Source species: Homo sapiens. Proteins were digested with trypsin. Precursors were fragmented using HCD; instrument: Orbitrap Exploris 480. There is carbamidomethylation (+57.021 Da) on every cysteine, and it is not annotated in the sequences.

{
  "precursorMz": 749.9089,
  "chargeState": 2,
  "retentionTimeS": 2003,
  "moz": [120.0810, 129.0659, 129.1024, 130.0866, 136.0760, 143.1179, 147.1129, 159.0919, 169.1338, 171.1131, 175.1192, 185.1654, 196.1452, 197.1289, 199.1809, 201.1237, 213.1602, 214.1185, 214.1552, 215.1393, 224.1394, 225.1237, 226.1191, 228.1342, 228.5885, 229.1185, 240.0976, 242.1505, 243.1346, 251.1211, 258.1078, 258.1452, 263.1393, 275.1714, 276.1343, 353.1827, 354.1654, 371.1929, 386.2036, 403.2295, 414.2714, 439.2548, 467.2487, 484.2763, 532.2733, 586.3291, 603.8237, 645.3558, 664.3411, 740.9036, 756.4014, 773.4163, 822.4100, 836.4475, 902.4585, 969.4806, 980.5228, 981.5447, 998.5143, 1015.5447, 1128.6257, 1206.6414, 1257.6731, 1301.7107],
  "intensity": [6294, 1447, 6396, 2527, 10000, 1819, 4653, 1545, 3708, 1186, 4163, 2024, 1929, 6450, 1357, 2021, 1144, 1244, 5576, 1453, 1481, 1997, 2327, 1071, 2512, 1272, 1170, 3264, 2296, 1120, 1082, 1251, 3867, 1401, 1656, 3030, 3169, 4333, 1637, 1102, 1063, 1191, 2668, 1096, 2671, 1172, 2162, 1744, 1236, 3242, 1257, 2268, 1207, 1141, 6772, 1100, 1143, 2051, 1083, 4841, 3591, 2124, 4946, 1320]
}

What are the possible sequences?
QLELLEQIEQQK, 99%

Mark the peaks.
ion	m/z
y1-H2O	129.10
y1-NH3	130.09
y1	147.11
a2	214.16
LE-CO internal	215.14
b2-H2O	224.14
b2-NH3	225.12
EQ-H2O internal	240.10
b2	242.15
LE internal	243.13
EQ internal	258.11
y2-NH3	258.15
y2	275.17
b3-H2O	353.18
b3-NH3	354.17
b3	371.19
y3-NH3	386.20
y3	403.23
b4-NH3	467.25
b4	484.28
y4	532.27
y5	645.36
parent-H2O^2	740.90
y6	773.42
b7-H2O	836.45
y7	902.46
y8-NH3	998.51
y8	1015.54
y9	1128.63
b10-H2O	1206.64
y10	1257.67

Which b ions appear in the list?
b2, b3 and b4.

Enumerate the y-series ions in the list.
y1, y2, y3, y4, y5, y6, y7, y8, y9 and y10.

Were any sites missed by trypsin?
Zero.